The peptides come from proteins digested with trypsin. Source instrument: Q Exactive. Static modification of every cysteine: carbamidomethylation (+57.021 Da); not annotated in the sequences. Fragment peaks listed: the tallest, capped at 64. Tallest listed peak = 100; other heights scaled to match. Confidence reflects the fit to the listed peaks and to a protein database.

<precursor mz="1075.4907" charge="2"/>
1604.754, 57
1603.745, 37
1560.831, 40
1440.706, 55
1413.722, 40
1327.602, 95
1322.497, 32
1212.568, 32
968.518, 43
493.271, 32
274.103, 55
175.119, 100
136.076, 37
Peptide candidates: {"TGDLCYIDEDGYLFVVDR": "90%"}
PTMs: only the fixed ones
Chemical formula: C95H140N22O33S
Monoisotopic mass: 2148.9674 Da
Cleavages seen: 7 of 17
Precursor neutral mass: 2148.967 Da
Residues the ladder does not order: T1-D3, L4-C5, E9-D10, G11-D17
Fragment annotation: 175.119 (y1), 968.518 (y8), 1212.568 (y10), 1327.602 (y11), 1440.706 (y12), 1603.745 (y13), 274.103 (b3), 136.076 (Imm-Y), 1604.754 (y13 M+1)